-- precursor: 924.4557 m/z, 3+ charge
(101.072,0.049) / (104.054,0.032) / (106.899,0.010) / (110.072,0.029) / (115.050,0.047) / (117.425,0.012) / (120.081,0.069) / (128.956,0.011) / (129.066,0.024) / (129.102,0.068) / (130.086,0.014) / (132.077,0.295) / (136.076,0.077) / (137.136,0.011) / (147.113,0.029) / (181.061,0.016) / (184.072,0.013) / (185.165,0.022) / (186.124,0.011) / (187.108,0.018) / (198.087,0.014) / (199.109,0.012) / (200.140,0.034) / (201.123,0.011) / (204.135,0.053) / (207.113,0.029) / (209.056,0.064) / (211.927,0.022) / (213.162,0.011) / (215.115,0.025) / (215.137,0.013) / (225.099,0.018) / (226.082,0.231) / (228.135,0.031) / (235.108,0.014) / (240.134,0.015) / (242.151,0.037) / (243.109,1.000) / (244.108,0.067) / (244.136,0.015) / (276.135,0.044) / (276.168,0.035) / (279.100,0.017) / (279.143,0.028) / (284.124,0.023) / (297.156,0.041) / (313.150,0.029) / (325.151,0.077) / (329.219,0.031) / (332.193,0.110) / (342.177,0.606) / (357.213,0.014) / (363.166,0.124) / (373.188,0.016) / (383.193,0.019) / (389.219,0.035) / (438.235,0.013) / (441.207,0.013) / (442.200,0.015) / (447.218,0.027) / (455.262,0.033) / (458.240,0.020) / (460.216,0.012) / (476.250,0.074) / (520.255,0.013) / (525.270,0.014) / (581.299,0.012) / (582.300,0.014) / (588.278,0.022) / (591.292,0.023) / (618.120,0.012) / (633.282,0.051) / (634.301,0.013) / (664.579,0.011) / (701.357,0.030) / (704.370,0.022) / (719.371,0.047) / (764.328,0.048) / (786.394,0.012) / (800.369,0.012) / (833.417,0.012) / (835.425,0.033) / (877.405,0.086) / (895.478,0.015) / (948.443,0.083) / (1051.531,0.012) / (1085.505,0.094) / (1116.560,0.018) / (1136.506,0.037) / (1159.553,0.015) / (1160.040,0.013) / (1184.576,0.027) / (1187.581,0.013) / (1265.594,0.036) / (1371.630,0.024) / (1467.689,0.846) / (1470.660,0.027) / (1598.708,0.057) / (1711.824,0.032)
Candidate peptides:
1) NQVLSGVSFQLMPGEVHALMGEN(+0.98)GAGK (prob. 99%)
Molecular formula: C119H191N33O39S2 | Theoretical neutral mass: 2770.3418 Da | Precursor mass error: +1.2 ppm | Stretches of unproven order: N1-Q2, S5-Q10, P13-E15, G21-E22, G24-A25
Fragment ions:
ion	m/z
y1 +K	147.113
y2 +G	204.135
y4 +GA	332.193
y5 +N(+0.98)	447.218
y7 +GE	633.282
y8 +M	764.328
y9 +L	877.405
y10 +A	948.443
y11 +H	1085.505
y12 +V	1184.576
y15 +PGE	1467.689
y16 +M	1598.708
y17 +L	1711.824
b2 +NQ	243.109
b3 +V	342.177
b4 +L	455.262
y1-18	129.102
y1-17	130.086
y2-18	186.124
y2-17	187.108
b2-18	225.099
b2-17	226.082
b3-17	325.151
b4-17	438.235
b5-17	525.270
b6-18	581.299
a2	215.115
int(GA)	129.066
int(QV-28)	200.140
int(LS)	201.123
int(SF-28)	207.113
int(QV)	228.135
int(SF)	235.108
int(QL)	242.151
int(FQ)	276.135
int(PGE)	284.124
int(VLSG)	357.213
int(SFQ)	363.166
int(QLM)	373.188
int(PGEV)	383.193
int(FQL)	389.219
int(SFQL)	476.250
int(FQLM)	520.255
int(PGEVHA)	591.292
Imm-Q	101.072
Imm-M	104.054
Imm-H	110.072
Imm-F	120.081

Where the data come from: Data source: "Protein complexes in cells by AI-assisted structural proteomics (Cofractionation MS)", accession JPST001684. The sample was taken from Bacillus subtilis subsp. subtilis str. 168. Digest: trypsin. What were the spectra measured on? Q Exactive.